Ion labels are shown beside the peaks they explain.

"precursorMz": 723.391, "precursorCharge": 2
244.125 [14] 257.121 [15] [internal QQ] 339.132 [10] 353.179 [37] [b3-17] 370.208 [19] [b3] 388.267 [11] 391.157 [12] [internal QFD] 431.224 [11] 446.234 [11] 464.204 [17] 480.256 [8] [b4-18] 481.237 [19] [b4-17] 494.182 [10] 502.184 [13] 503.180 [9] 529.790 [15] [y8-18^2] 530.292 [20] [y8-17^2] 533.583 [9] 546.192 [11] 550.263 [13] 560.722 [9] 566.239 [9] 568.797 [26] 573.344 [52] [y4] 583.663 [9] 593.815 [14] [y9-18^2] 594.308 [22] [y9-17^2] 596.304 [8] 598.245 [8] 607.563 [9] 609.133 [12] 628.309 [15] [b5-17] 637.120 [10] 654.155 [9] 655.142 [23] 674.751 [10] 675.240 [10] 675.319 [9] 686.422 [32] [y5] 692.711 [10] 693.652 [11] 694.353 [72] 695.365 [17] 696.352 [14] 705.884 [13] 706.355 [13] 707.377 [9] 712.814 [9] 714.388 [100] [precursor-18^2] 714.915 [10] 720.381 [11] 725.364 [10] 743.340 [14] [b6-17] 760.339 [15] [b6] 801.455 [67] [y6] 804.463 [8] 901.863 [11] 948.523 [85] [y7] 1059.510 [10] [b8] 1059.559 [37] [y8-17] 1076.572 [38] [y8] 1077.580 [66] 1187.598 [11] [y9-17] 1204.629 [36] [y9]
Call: QLQQFDLWVLR
Confidence: 0.99
Could also be: none close
PTMs: none
Theoretical neutral mass: 1444.7827 Da
Share of listed intensity explained: 54%
Backbone bonds with an ion: 7 of 10
Precursor neutral mass: 1444.767 Da
Cleavage: one end was not made by the enzyme
Residues the ladder does not order: Q1-L2, V9-R11

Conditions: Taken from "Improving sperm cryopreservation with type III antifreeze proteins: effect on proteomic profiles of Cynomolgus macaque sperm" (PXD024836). Recorded for this sample: organism: Macaca fascicularis; material: sperm. The enzyme used for digestion was trypsin. The data come from timsTOF Pro.